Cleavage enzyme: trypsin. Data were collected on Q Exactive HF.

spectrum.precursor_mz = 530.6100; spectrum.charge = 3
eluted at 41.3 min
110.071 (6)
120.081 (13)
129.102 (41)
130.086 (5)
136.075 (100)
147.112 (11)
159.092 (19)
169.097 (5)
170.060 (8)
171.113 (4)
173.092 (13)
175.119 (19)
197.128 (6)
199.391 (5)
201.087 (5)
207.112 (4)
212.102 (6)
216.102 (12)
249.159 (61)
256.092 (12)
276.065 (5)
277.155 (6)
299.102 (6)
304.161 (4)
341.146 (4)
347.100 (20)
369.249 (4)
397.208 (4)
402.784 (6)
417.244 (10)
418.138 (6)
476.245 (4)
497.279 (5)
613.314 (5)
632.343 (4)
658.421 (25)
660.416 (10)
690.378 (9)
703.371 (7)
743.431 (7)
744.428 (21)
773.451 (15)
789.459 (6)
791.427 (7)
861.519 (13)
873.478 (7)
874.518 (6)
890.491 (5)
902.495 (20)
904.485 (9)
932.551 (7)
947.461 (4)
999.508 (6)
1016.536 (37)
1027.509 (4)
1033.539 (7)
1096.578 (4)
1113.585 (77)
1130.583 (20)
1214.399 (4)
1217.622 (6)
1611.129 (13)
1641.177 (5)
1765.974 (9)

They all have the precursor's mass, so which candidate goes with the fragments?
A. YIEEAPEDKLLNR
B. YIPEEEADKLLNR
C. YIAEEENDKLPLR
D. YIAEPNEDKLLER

The answer is D, YIAEPNEDKLLER.

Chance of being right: 0.99
Annotated peaks: 136.075 Imm-Y; 173.092 int AE-CO; 175.119 y1; 201.087 int AE; 212.102 int PN; 249.159 a2; 277.155 b2; 304.161 y2; 341.146 int EPN; 417.244 y3; 658.421 y5; 773.451 y6; 902.495 y7; 999.508 y8-NH3; 1016.536 y8; 1113.585 y9
Likely co-fragmented peptide: VNC[+57.0215]SPEDELFRPK, charge 3, m/z 530.92; its peaks: 147.112 y1; 660.416 y5; 789.459 y6; 904.485 y7; 1130.583 y9; 1217.622 y10